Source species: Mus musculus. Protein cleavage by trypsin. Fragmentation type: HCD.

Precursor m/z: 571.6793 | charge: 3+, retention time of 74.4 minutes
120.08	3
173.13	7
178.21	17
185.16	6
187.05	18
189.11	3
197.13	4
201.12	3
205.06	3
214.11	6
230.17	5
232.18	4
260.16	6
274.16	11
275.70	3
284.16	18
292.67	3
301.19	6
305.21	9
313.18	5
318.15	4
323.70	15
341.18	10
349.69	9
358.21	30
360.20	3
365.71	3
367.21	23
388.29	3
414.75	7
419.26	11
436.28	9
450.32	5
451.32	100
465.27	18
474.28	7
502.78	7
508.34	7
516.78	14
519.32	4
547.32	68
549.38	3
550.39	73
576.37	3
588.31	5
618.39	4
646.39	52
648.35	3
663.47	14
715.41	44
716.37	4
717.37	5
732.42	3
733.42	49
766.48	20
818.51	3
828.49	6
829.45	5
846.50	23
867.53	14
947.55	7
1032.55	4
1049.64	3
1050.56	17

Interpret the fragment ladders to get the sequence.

For the precursor at m/z 571.6793 in charge state 3+, the neutral mass is 1712.016 Da.

y ladder as read from the C-terminus, with water plus a proton (19.018) as the base:
y1 451.32: +432.30 = K(+304.21)
y2 550.39: +99.07 = V
y3 663.47: +113.08 = L/I
y4 766.48: +103.01 = C
y5 867.53: +101.05 = T
Subtracting the last y ion from MH+: 845.49 = a gap, left open

Reading from the N-terminal end, the b series starts at a proton (1.007):
b1 419.26: +418.25 = N with the terminal +304.21
b2 547.32: +128.06 = Q
b3 646.39: +99.07 = V
b4 733.42: +87.03 = S
b5 846.50: +113.08 = L/I
b6 947.55: +101.05 = T
b7 1050.56: +103.01 = C
Beyond the last b ion, up to the whole peptide (MH+, less water): 644.45 = a gap, left open

The match is the peptide [TMTpro]-NQVSLTCLVK[TMTpro]. Its calculated mass is 1712.015 Da. These steps cannot tell L from I.

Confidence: 0.99
Peak annotations: 451.32: y1 | 550.39: y2 | 547.32: b2 | 646.39: b3 | 733.42: b4 | 715.41: b4-H2O | 846.50: b5 | 766.48: y4 | 187.05: int(TC-H2O) | 1050.56: b7 | 663.47: y3 | 867.53: y5 | 419.26: b1 | 305.21: cleaved tag | 173.13: int(SL-CO) | 947.55: b6 | 828.49: b5-H2O | 318.15: int(LTC) | 618.39: a3 | 1032.55: b7-H2O | 519.32: a2 | 201.12: int(SL) | 205.06: int(TC) | 275.70: y2(2+) | 818.51: a5 | 1049.64: y7-H2O